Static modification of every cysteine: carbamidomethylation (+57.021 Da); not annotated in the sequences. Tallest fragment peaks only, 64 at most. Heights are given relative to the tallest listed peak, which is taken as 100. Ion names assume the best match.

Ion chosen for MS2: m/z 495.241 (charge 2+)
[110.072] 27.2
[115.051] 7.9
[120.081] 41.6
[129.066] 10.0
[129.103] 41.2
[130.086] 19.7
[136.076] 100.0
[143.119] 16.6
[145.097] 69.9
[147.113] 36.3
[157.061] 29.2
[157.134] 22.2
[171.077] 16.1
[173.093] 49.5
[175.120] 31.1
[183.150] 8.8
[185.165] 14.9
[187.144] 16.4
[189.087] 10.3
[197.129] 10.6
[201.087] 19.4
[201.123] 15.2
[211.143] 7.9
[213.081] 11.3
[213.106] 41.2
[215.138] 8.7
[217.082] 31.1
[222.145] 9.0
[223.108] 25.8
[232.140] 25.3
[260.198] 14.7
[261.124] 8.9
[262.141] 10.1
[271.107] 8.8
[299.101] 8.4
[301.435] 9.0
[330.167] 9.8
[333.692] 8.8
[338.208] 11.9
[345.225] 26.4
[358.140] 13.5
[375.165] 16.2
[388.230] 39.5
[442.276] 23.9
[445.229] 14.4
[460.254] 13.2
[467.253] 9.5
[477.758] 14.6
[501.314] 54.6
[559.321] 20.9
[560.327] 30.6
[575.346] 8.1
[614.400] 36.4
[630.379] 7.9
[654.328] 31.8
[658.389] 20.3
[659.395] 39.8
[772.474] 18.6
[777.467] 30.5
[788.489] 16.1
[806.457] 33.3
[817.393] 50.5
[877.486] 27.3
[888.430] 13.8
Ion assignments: 147.11 = y1 +K, 260.20 = y2 +L, 654.33 = y5 +SCF, 817.39 = y6 +Y, 888.43 = y7 +A, 173.09 = b2 +TA, 129.10 = y1-H2O, 130.09 = y1-NH3, 145.10 = a2, 120.08 = Imm-F, 136.08 = Imm-Y
Interpretation: TAYSCFLK (0.99)
PTMs: only the fixed ones | Explained intensity: 32% | Organism: Danio rerio | Observed mass: 988.467 Da

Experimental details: Biological source: Danio rerio. Sample details: material: gastrointestinal tract. The protease used was trypsin. Instrument: Q Exactive HF (fragmentation by HCD).